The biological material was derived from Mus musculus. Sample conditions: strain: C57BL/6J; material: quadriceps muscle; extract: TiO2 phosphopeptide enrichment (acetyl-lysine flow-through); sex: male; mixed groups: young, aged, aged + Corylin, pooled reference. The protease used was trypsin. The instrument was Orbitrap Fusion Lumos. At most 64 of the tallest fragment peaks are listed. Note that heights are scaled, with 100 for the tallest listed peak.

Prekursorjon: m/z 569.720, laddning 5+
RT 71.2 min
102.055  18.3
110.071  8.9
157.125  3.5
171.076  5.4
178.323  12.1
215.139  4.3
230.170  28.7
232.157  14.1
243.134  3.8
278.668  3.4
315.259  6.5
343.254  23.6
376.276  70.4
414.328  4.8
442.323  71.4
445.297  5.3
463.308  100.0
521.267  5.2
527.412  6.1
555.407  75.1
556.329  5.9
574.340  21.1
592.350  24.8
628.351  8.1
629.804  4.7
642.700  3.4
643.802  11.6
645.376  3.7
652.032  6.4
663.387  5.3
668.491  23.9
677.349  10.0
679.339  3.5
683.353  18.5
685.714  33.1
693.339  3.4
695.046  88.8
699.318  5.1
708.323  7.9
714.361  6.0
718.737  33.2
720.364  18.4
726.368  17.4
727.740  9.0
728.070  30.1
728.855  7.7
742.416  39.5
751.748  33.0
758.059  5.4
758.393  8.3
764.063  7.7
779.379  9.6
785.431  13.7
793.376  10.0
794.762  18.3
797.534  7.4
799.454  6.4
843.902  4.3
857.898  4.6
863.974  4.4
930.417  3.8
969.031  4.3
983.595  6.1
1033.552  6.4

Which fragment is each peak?
463.308 → y2
695.046 → b16³⁺
555.407 → b3
442.323 → b2
376.276 → y1
751.748 → b18³⁺
728.070 → b17³⁺
230.170 → tag ion
592.350 → y3
668.491 → b4
343.254 → b1
574.340 → y3-H2O
683.353 → y16³⁺
102.055 → imm(E)
794.762 → b19³⁺
726.368 → y17³⁺
232.157 → y2²⁺
628.351 → b14³⁺
764.063 → y18³⁺
797.534 → b5
315.259 → a1
1033.552 → b16-NH3²⁺
799.454 → b12²⁺
652.032 → b15³⁺
983.595 → b7
527.412 → a3
445.297 → y2-H2O
663.387 → y4
414.328 → a2
863.974 → b13²⁺
969.031 → b15-NH3²⁺
215.139 → int(LE-CO)
243.134 → int(LE)
645.376 → y4-H2O

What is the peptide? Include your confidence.
  [+229.1629]-LVILEGELERSEERAEVAESK[+229.1629] | 99%

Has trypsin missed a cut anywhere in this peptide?
The count is 2, after R10 and R14.

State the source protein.
Tropomyosin beta chain (Tpm2, P58774), residues 169 to 189.